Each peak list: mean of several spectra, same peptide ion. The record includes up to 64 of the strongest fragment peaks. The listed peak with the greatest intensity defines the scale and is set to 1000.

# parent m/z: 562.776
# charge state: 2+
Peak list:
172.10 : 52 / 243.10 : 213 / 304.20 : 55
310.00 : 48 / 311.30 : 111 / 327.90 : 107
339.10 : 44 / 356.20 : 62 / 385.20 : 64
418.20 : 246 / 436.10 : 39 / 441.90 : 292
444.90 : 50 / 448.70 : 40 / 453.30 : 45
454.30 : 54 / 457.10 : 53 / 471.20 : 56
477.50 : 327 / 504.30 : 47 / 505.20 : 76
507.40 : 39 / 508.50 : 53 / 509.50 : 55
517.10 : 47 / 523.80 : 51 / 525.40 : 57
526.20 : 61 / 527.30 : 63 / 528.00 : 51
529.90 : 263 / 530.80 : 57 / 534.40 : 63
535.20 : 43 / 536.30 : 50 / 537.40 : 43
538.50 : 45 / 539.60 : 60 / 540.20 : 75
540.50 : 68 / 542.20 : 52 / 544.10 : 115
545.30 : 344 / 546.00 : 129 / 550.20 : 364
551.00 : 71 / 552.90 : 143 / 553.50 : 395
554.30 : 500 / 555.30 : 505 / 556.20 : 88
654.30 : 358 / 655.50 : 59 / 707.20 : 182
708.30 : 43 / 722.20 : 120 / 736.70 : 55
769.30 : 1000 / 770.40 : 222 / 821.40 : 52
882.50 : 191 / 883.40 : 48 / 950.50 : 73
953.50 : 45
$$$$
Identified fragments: y2 304.20, y3 418.20, y4 555.30, y5 654.30, y5^2 327.90, y6 769.30, y6^2 385.20, y7 882.50, y7^2 441.90, y8 953.50, y8^2 477.50, b2 172.10, b3 243.10, b4 356.20, b5 471.20, b7 707.20, b8 821.40, b9 950.50, b4-NH3 339.10, b5-H2O 453.30, prec-H2O^2 553.50, y4 13C 556.20, b7 13C 708.30, y6 13C 770.40, y7 13C 883.40
Matches:
  GNAIDVHNER (confidence 99%)
Mods: none
Monoisotopic mass: 1123.5370 Da
Matched intensity: 56%
Backbone bonds with an ion: 8 of 9
Protein match: Glyceraldehyde-3-phosphate dehydrogenase 1 (tdh1, P78958)
Protein positions: 71-80
Order not shown by the fragments: G1-N2

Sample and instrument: The biological material was derived from Schizosaccharomyces pombe. The experiment used CID for fragmentation. Fragment tolerance: 0.5 m/z.